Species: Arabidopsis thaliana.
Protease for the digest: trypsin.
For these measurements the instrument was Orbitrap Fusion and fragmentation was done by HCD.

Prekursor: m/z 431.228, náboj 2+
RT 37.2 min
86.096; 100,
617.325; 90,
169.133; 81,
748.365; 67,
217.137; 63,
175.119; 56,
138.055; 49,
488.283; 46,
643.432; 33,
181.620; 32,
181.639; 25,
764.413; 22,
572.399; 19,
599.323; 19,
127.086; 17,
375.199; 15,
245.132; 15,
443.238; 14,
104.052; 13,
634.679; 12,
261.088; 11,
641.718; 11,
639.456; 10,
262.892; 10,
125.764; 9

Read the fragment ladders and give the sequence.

The precursor has m/z 431.228 and charge 2+, which gives a neutral mass of 860.441 Da.

In the y series, reading runs from the C-terminus and begins at water plus a proton (19.018):
y1 175.119: +156.101 = R
y3 375.199: +200.080 = perhaps A + E, or C + P (order unknown)
y4 488.283: +113.084 = L/I
y5 617.325: +129.042 = E
y6 748.365: +131.040 = M
What remains between the final y ion and the whole peptide (MH+)? 113.08 = L/I

Partial sequence: LMEL[200.080]R. Each L may be isoleucine.

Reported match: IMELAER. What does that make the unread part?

200.080 Da is AE, whose residues add up to 200.080.
Calculated mass 860.443 Da; observed 860.441 Da.

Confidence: very high, 98%
Explained peaks: 86.096 imm(L/I), 104.052 imm(M), 175.119 y(1), 217.137 a(2), 245.132 b(2), 261.088 int(ME), 375.199 y(3), 488.283 y(4), 617.325 y(5), 748.365 y(6)